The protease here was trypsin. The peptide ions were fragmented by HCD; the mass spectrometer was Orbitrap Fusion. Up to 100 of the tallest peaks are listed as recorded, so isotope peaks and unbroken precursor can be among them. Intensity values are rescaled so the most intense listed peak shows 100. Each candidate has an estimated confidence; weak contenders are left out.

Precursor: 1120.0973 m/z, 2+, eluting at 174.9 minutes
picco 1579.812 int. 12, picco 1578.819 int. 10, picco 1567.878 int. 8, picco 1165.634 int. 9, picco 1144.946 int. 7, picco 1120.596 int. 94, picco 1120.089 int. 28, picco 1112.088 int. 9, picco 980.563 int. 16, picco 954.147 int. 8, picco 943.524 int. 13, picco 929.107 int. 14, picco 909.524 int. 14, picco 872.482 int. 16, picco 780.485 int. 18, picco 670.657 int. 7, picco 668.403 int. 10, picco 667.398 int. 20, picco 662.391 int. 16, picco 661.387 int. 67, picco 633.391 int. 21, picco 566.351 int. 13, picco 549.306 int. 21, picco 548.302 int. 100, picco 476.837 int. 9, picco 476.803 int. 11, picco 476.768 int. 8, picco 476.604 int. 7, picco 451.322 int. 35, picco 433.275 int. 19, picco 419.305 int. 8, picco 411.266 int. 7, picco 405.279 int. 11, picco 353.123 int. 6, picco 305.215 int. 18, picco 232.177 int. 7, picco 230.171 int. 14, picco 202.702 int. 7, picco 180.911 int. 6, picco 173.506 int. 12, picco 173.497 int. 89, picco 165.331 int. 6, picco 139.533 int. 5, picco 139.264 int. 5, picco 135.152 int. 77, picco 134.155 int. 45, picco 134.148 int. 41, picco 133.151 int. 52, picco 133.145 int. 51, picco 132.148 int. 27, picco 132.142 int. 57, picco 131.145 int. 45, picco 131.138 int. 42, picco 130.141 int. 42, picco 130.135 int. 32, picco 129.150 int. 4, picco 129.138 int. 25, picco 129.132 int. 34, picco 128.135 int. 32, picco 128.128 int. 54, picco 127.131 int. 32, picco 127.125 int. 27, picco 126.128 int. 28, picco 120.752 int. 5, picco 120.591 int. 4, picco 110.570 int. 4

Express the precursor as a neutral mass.
The calculation (m/z − 1.00728) × 2 returns 2238.180 Da.

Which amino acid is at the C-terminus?
That is lysine (K).

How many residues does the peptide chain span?
15 amino acid residues.

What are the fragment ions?
y_1 +K[TMTpro] 451.32
y_2 +D 566.35
y_3 +T 667.40
y_4 +I 780.49
y_5 +E 909.52
y_6 +A 980.56
y_8 +NA 1165.63
y_12 1578.82
b_1 +[TMTpro]-Q 433.28
b_2 +D 548.30
b_3 +L 661.39
b_5 +PN 872.48
b_6 +A 943.52
a_1 405.28
a_3 633.39
cleaved tag 305.22
reporter ion 126.13
reporter ion 127.13
reporter ion 127.13
reporter ion 128.13
reporter ion 128.14
reporter ion 129.13
reporter ion 129.14
reporter ion 130.14
reporter ion 130.14
reporter ion 131.14
reporter ion 131.15
reporter ion 132.14
reporter ion 132.15
reporter ion 133.15
reporter ion 133.15
reporter ion 134.15
reporter ion 134.16
reporter ion 135.15
b_2 M+1 549.31
b_3 M+1 662.39
y_3 M+1 668.40
y_12 M+1 1579.81

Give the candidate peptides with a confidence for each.
1. [TMTpro]-QDLPNAMNAAEITDK[TMTpro] - 99%

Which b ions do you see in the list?
b1, b2, b3, b5 and b6.

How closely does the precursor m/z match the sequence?
Calc. m/z 1120.0978, error -0.5 ppm.

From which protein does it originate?
ADP-ribosylation factor 1 (Arf1, P84078), residues 128 to 142 (other genes whose proteins hold it: 2).

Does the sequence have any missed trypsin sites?
No missed cleavages.